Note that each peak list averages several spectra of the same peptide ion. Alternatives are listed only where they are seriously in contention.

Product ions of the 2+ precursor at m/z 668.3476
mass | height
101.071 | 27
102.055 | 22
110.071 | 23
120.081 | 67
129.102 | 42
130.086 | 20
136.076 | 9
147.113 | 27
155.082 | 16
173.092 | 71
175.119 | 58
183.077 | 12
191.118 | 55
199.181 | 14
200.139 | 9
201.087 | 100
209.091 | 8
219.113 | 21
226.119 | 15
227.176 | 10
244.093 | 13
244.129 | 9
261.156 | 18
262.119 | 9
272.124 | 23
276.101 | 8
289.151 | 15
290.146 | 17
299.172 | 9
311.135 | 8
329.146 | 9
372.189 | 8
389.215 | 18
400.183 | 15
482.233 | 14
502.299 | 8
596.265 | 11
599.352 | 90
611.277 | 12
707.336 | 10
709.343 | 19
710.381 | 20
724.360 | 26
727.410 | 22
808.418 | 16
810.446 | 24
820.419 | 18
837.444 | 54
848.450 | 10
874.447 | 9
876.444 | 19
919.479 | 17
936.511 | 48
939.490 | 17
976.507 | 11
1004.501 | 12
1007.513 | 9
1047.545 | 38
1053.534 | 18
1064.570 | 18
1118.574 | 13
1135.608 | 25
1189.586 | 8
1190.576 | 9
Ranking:
1) AEAQVIIEQANK plus a sodium ion in place of a proton (+21.982 Da), site not determined (99%)
Protein: ATP synthase subunit b (atpF, P0ABA0)
Peaks accounted for: 101.071: imm Q; 102.055: imm E; 129.102: y1-H2O+; 130.086: y1-NH3+; 147.113: y1+; 173.092: a2+; 183.077: b2-H2O+; 199.181: II-CO internal; 201.087: b2+; 227.176: II internal; 244.129: a3+; 261.156: y2+; 272.124: b3+; 299.172: AQV internal; 311.135: EAQ-H2O internal; 329.146: EAQ internal; 372.189: a4+; 400.183: b4+; 611.277: y5+; 707.336: y6-NH3+; 724.360: y6+; 820.419: y7-NH3+; 837.444: y7+; 848.450: a8+; 876.444: b8+; 919.479: y8-NH3+; 936.511: y8+; 976.507: a9+; 1004.501: b9+; 1047.545: y9-NH3+; 1064.570: y9+; 1118.574: y10-NH3+; 1135.608: y10+; 1189.586: b11+; 1190.576: b11+ isotope

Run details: Organism of origin: Escherichia coli. Fragment ions were generated by HCD.